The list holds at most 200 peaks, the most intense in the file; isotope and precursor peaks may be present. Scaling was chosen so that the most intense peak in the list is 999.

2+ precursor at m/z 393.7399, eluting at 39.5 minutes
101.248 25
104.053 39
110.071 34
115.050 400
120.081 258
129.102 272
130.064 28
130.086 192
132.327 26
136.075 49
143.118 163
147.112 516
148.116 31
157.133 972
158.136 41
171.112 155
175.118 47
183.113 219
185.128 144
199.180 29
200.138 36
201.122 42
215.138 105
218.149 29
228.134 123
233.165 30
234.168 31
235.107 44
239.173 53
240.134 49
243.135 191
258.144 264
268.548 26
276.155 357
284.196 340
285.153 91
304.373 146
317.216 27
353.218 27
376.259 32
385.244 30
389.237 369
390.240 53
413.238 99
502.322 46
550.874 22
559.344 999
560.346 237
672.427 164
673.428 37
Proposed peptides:
1. [Carbamyl]-AIGILEK: toss-up, 45%
2. [Carbamyl]-AIGLLEK: toss-up, 45%
Mass alone cannot separate the I and L versions.
Peak annotations for the leading candidate:
y(1) 147.112
y(2) 276.155
y(3) 389.237
y(4) 502.322
y(5) 559.344
y(6) 672.427
b(1) 115.050
b(2) 228.134
b(3) 285.153
y(1)-H2O 129.102
y(1)-NH3 130.086
y(2)-H2O 258.144
a(2) 200.138
int IG-CO 143.118
int IG 171.112
int LE-CO 215.138
int LE 243.135
int IGI 284.196
int GILE 413.238
y(1) 13C 148.116
y(3) 13C 390.240
y(5) 13C 560.346
y(6) 13C 673.428

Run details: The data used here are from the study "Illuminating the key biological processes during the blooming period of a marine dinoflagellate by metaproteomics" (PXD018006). The sample analysed here came from Prorocentrum donghaiense. Experimental condition: material: cells (field phytoplankton); setting: coastal sea, dinoflagellate bloom area; extract: tryptic peptides, high-pH reversed-phase fraction. Protein cleavage by trypsin. Setup: Q Exactive HF, HCD.